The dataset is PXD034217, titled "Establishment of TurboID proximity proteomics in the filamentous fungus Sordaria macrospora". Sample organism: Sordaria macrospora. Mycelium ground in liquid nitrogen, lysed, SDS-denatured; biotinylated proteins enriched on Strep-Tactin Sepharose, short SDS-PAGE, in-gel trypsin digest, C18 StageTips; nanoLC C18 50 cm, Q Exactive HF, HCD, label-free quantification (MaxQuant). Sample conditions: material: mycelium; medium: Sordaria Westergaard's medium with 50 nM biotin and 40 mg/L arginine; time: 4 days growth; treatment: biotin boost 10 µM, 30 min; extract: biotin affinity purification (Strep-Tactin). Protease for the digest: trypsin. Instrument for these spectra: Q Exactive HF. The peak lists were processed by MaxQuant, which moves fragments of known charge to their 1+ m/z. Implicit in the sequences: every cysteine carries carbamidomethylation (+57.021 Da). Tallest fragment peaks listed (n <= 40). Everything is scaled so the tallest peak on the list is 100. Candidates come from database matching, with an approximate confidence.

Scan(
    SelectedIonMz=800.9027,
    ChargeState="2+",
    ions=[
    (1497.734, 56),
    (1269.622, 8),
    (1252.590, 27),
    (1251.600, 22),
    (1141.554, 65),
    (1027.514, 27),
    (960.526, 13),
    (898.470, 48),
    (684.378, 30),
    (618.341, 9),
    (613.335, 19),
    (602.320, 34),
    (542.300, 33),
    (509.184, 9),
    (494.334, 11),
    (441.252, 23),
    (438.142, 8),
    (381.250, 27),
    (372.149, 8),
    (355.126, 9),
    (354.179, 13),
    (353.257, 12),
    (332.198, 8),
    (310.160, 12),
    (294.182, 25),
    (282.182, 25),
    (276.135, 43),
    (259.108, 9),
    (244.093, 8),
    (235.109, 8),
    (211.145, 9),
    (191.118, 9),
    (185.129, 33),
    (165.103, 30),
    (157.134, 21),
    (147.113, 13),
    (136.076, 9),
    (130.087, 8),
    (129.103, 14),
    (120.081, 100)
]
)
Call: LAFQNEVDAATFFK
Confidence: secure
Mods: none; Monoisotopic mass: 1599.7933 Da; Error: -1.5 ppm; Share of listed intensity explained: 65%; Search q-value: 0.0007; Protein: Methyltransferase domain-containing protein (SMACR_09004, A0A8S8ZZT5); Protein positions: 111-124; Neutral mass: 1599.791 Da; Order not shown by the fragments: L1-A2, V7-D8
Assignments: 120.081 (imm(F)), 129.103 (y1-H2O), 130.087 (y1-NH3), 147.113 (y1), 157.134 (a2), 185.129 (b2), 244.093 (internal-NE), 276.135 (internal-FQ), 294.182 (y2), 332.198 (b3), 372.149 (internal-QNE), 441.252 (y3), 542.300 (y4), 613.335 (y5), 684.378 (y6), 898.470 (y8), 1027.514 (y9), 1141.554 (y10), 1251.600 (y11-H2O), 1252.590 (y11-NH3), 1269.622 (y11)